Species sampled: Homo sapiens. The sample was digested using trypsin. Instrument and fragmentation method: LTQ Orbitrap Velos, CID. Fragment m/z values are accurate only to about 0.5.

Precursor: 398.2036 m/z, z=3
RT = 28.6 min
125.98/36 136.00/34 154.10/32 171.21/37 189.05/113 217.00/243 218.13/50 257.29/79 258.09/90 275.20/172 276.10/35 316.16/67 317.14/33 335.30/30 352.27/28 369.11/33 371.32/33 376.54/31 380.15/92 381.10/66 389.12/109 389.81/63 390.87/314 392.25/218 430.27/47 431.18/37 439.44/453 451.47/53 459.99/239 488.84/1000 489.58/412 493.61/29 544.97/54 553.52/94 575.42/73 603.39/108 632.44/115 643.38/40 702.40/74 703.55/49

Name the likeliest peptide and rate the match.
SEVPHGPVDQK
Confidence: 99%

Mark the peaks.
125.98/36 [n/a] 136.00/34 [n/a] 154.10/32 [n/a] 171.21/37 [n/a] 189.05/113 [a2] 217.00/243 [b2] 218.13/50 [n/a] 257.29/79 [n/a] 258.09/90 [y2-NH3] 275.20/172 [y2] 276.10/35 [n/a] 316.16/67 [b3] 317.14/33 [n/a] 335.30/30 [n/a] 352.27/28 [n/a] 369.11/33 [n/a] 371.32/33 [n/a] 376.54/31 [n/a] 380.15/92 [n/a] 381.10/66 [n/a] 389.12/109 [n/a] 389.81/63 [n/a] 390.87/314 [y7^2] 392.25/218 [precursor-H2O^3] 430.27/47 [n/a] 431.18/37 [n/a] 439.44/453 [y8^2] 451.47/53 [n/a] 459.99/239 [b9^2] 488.84/1000 [y9^2] 489.58/412 [y4] 493.61/29 [n/a] 544.97/54 [n/a] 553.52/94 [y10^2] 575.42/73 [n/a] 603.39/108 [n/a] 632.44/115 [n/a] 643.38/40 [y6] 702.40/74 [n/a] 703.55/49 [n/a]